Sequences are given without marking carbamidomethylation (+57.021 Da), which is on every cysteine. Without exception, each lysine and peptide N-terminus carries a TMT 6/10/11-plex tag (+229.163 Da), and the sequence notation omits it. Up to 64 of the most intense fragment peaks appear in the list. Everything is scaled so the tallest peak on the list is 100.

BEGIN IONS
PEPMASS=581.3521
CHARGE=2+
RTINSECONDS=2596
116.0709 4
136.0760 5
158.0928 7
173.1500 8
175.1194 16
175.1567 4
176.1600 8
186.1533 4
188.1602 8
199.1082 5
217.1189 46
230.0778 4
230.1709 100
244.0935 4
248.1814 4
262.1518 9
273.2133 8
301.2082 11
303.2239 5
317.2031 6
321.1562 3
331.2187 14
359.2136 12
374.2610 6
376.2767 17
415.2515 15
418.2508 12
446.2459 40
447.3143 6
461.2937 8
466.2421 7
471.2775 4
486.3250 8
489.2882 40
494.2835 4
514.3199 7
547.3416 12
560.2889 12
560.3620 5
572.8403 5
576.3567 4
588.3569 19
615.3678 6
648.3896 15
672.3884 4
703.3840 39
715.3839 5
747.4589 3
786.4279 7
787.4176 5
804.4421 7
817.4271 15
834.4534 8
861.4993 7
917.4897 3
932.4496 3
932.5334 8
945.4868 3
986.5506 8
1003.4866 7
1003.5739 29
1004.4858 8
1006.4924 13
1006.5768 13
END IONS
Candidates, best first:
#1 ANVTGNK, confident, 99%
Modified residues: only the fixed ones
Precursor mass error: -2.0 ppm
Backbone bonds with an ion: 6 of 6
Species: Saccharomyces cerevisiae
Neutral mass: 1160.690 Da
Termini: one end was not made by the enzyme
Identified fragments:
cleaved tag 230.1709
y1 376.2767
b2 415.2515
y4 648.3896
y3 547.3416
b1 301.2082
a1 273.2133
a3 486.3250
b3 514.3199
b6 786.4279
y6 861.4993
b4 615.3678
p-17^2+ 572.8403
b5 672.3884
y5 747.4589

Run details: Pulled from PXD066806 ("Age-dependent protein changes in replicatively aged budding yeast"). The sample was taken from Saccharomyces cerevisiae. Sample conditions: strain: BY4743 (diploid); material: isolated nuclei. Enzyme: trypsin. Spectra from Q Exactive.